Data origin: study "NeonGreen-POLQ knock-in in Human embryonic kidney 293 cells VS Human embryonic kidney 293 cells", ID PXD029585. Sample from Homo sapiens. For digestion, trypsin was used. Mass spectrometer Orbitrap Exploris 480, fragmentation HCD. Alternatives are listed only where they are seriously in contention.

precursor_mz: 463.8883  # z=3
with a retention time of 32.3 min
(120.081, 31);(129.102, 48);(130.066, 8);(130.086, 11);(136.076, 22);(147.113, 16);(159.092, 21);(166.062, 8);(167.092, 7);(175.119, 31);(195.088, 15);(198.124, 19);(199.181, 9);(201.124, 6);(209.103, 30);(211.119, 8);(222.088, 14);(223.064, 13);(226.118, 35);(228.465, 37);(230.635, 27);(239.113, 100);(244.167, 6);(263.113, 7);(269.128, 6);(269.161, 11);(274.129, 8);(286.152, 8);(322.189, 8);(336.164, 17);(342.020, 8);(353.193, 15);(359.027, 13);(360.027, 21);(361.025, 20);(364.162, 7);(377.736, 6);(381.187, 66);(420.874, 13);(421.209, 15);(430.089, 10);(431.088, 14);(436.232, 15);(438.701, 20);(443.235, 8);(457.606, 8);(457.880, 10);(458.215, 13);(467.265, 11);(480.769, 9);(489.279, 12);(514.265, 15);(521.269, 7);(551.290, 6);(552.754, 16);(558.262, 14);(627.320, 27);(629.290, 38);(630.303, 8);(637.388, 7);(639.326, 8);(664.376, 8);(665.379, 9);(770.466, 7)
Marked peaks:
y5^2 381.19
b5 629.29
y1 175.12
y3^2 230.64
imm. W 159.09
y6^2 438.70
y8^2 552.75
b4 514.27
y9^3 13C 421.21
y4-NH3 558.26
y9^3 420.87
p-NH3^3 458.22
p-H2O^3 457.88
b2 286.15
y3-NH3 443.24
b2-NH3 269.13
Sequences that fit: {"ERLDDWDRER": 0.99}
PTMs: none; Chemical formula: C57H88N20O21; Monoisotopic mass: 1388.6433 Da; Mass error: -0.2 ppm; Explained intensity: 30%; Protein: YLP motif-containing protein 1 (YLPM1, P49750); Position in protein: 1216-1225; Taxon: Homo sapiens; Neutral mass: 1388.643 Da; Order not fixed by the main ion series: L3-D4, W6-D7, R8-E9